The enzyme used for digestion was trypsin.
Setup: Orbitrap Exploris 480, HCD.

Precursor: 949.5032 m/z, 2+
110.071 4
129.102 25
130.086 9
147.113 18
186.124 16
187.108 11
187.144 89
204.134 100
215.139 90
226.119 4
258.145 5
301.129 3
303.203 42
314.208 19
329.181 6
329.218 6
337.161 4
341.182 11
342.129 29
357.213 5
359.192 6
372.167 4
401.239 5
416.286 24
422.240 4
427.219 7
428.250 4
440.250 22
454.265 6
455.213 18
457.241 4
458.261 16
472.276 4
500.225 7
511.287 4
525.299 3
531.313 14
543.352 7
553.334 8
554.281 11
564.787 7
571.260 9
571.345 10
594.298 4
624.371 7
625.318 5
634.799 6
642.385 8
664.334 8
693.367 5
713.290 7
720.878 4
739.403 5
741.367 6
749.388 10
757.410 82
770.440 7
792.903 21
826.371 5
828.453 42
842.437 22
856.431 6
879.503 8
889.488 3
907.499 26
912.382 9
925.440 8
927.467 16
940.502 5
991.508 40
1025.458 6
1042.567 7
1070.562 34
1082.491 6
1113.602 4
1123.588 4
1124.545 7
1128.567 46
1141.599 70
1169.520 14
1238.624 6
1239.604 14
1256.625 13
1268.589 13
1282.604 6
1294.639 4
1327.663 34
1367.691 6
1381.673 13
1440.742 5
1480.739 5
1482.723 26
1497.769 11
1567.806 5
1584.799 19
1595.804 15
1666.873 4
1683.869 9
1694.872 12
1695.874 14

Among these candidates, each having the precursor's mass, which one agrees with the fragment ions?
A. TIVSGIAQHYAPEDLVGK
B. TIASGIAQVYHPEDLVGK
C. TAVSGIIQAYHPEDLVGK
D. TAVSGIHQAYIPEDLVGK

A

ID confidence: almost certain, 99%
Peak labels:
204.13 → y2
215.14 → b2
187.14 → a2
757.41 → y7
1141.60 → b11
1128.57 → y10
303.20 → y3
828.45 → y8
991.51 → y9
1070.56 → b10
1327.66 → y12
342.13 → PED internal
907.50 → b9
1482.72 → b14
129.10 → y1-H2O
416.29 → y4
842.44 → y16^2+
440.25 → b5-H2O
792.90 → y15^2+
1584.80 → y15
314.21 → b3
147.11 → y1
455.21 → PEDL internal
186.12 → y2-H2O
458.26 → b5
1595.80 → b15
531.31 → y5
1239.60 → y11-NH3
1695.87 → b16 13C
1256.63 → y11
1694.87 → b16
187.11 → y2-NH3
1497.77 → y14
554.28 → PEDLV internal
571.35 → b6
749.39 → y14^2+
130.09 → y1-NH3
1683.87 → y16
553.33 → b6-H2O
879.50 → a9
664.33 → y12^2+
642.39 → b7
564.79 → y10^2+
624.37 → b7-H2O
543.35 → a6
500.23 → AQHY internal
770.44 → b8
1042.57 → a10
329.18 → SGIA internal
1238.62 → y11-H2O
1367.69 → b13
258.15 → SGI internal
940.50 → p-H2O^2+
401.24 → b4
1480.74 → y14-NH3
357.21 → IVSG internal
1567.81 → a15
1440.74 → y13
739.40 → y7-H2O
110.07 → immonium H
1666.87 → a16
720.88 → y13^2+
1123.59 → b11-H2O
372.17 → HYA internal
1113.60 → a11
337.16 → AQH internal
301.13 → HY internal
889.49 → b9-H2O